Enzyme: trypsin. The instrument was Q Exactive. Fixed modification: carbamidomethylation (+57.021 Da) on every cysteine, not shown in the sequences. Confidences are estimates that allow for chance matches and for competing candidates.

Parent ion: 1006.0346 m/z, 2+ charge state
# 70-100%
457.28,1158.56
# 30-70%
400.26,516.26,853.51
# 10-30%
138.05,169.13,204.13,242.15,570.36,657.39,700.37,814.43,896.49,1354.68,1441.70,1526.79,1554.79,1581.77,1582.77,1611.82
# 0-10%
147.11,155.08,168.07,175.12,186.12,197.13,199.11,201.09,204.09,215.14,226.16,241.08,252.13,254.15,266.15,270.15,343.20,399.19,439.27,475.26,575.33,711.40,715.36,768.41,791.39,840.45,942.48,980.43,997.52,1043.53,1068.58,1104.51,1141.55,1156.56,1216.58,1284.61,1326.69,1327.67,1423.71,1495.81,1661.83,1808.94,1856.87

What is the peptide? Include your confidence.
RMLDAQVQTDPVSIGPVGK (prob. 0.99)

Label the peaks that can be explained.
147.11 = y1; 155.08 = int. GP; 169.13 = int. PV-CO; 186.12 = y2-H2O; 197.13 = int. PV; 204.13 = y2; 254.15 = int. GPV; 399.19 = int. DPVS; 400.26 = y4; 457.28 = y5; 516.26 = b4; 570.36 = y6; 657.39 = y7; 715.36 = b6; 814.43 = b7; 853.51 = y9; 942.48 = b8; 997.52 = p-NH3^2+; 1043.53 = b9; 1158.56 = b10; 1354.68 = b12; 1423.71 = b13-H2O; 1441.70 = b13; 1495.81 = y15; 1526.79 = a14; 1554.79 = b14; 1611.82 = b15